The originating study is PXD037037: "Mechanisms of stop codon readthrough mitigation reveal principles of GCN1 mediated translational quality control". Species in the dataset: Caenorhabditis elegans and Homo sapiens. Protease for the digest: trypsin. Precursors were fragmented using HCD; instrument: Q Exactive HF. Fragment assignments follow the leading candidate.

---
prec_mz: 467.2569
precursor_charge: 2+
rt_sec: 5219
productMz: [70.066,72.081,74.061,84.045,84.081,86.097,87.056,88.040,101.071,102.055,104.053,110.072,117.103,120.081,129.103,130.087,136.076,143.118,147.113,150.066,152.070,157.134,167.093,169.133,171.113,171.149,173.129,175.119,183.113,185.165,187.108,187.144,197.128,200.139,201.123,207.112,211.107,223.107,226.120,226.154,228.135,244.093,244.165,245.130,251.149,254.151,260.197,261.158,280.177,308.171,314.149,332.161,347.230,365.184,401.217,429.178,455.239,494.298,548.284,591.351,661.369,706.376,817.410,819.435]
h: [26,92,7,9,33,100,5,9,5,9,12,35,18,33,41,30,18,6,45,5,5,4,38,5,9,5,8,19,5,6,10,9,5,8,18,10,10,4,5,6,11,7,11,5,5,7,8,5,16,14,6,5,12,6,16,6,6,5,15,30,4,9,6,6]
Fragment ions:
- y1 +K, 147.113
- y2 +L, 260.197
- y3 +S, 347.230
- y4 +F, 494.298
- y5 +P, 591.351
- y6 +D, 706.376
- b2 +VQ, 228.135
- y1-H2O, 129.103
- y1-NH3, 130.087
- y7-NH3, 817.410
- b2-NH3, 211.107
- a2, 200.139
- int SL-CO, 173.129
- int SL-H2O, 183.113
- int SL, 201.123
- int QD, 244.093
- int PF, 245.130
- int PFS-H2O, 314.149
- int PFS, 332.161
- immonium P, 70.066
- immonium V, 72.081
- immonium Q-NH3, 84.045
- immonium K-NH3, 84.081
- immonium L/I, 86.097
- immonium D, 88.040
- immonium Q, 101.071
- immonium F, 120.081
Proposed sequence: VQDPFSLK 99%
PTMs: none | Chemical formula: C43H68N10O13 | Mass error: +2.7 ppm | Bond coverage: 6 of 7 | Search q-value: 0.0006 | Protein: BEN domain-containing protein (CELE_F12F6.1, G5EE62) | Organism: Caenorhabditis elegans | Precursor neutral mass: 932.499 Da | Order not fixed by the main ion series: V1-Q2